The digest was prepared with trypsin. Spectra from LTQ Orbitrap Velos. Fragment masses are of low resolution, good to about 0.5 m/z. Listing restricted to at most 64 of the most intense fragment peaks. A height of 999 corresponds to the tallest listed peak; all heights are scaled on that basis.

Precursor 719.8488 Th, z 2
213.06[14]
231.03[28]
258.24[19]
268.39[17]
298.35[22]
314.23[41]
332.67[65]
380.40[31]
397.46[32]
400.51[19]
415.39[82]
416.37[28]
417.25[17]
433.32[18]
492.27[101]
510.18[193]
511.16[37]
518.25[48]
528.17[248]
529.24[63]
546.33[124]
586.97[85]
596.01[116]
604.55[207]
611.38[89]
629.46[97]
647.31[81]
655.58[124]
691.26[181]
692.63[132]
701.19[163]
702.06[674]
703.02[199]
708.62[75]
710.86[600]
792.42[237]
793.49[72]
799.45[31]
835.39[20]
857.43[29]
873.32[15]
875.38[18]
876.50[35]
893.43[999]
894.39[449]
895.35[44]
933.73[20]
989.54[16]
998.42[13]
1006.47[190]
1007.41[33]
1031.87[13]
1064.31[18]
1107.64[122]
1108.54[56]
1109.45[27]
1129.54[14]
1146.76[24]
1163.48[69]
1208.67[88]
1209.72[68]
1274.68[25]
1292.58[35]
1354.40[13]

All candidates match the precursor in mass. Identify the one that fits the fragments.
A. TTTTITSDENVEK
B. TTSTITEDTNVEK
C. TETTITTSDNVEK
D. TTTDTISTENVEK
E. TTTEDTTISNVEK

Answer: C

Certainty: 99%
Marked peaks: 691.26 is y6 | 792.42 is y7 | 893.43 is y8 | 1006.47 is y9 | 1107.64 is y10 | 1208.67 is y11 | 231.03 is b2 | 546.33 is b5 | 647.31 is b6 | 835.39 is b8 | 1163.48 is b11 | 1292.58 is b12 | 876.50 is y8-NH3 | 989.54 is y9-NH3 | 596.01 is y11-H2O^2 | 314.23 is b3-H2O | 528.17 is b5-H2O | 629.46 is b6-H2O | 1274.68 is b12-H2O | 518.25 is a5 | 710.86 is precursor-H2O^2 | 529.24 is b5-H2O M+1 | 793.49 is y7 M+1 | 894.39 is y8 M+1 | 1007.41 is y9 M+1 | 1108.54 is y10 M+1 | 1209.72 is y11 M+1